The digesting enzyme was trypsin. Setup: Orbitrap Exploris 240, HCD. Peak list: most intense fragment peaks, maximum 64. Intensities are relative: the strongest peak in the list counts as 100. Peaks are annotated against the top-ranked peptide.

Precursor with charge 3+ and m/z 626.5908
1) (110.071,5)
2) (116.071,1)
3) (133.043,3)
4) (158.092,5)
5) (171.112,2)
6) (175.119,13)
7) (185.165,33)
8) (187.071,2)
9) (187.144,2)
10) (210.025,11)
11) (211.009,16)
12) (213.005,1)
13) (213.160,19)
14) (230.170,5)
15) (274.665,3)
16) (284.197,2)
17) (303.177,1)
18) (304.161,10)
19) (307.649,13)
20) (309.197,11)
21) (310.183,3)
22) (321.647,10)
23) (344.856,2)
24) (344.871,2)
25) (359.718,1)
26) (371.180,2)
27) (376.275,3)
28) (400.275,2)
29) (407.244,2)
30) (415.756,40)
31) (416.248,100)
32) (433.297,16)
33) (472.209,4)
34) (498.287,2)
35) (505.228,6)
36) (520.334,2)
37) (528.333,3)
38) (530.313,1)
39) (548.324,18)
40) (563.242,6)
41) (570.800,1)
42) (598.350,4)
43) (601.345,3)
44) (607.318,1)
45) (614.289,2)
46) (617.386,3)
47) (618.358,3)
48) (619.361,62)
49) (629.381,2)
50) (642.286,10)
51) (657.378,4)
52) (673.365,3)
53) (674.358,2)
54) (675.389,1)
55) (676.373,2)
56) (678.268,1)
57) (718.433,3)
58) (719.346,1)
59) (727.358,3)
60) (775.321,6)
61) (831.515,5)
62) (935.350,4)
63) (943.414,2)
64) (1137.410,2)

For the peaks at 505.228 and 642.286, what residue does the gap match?
Delta = 137.058; match: histidine (H) (residue mass 137.059).

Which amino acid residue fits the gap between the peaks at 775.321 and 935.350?
That is a gap of 160.029, so it matches cysteine (C) with carbamidomethylation (residue mass 160.031).

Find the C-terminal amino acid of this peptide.
Arginine, written R.

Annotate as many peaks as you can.
175.119 = y1 | 321.647 = b3(2+) | 304.161 = y2 | 642.286 = b3 | 505.228 = b2 | 775.321 = y7 | 563.242 = y5 | 158.092 = y1-NH3 | 230.170 = tag ion | 110.071 = immonium H | 935.350 = y8 | 472.209 = b6(2+) | 133.043 = immonium C(cam) | 614.289 = a3 | 1137.410 = y10 | 943.414 = b6 | 371.180 = b4(2+) | 678.268 = y6

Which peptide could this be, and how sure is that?
(tmt)-C(cam)DHVSDC(cam)PDGSDER, probability 0.99

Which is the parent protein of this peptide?
Low-density lipoprotein receptor-related protein 2 (Lrp2, A2ARV4), residues 127 to 140.

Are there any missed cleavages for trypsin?
Zero missed sites.